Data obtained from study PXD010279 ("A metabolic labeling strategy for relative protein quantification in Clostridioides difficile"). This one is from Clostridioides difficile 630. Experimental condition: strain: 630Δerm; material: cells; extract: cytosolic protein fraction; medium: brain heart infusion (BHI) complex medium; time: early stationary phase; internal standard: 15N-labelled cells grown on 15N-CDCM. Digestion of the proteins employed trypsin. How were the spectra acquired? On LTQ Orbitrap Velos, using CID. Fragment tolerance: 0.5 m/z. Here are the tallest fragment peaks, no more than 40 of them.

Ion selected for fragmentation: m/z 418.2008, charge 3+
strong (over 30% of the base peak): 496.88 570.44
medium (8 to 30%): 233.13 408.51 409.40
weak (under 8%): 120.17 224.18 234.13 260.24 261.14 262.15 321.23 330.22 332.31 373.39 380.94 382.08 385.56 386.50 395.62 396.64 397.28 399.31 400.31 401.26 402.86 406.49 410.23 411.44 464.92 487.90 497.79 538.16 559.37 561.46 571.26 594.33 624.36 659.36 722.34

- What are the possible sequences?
  IFGM[Oxidation]EPDDKGK (99%)

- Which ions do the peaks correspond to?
  233.13 a2
261.14 b2
330.22 y6(2+)
487.90 y9-H2O(2+)
496.88 y9(2+)
561.46 y10-H2O(2+)
570.44 y10(2+)
659.36 y6

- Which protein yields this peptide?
  Elongation factor G (EF-G) (fusA1, Q18CA6), residues 578 to 588.

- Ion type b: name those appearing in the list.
  b2.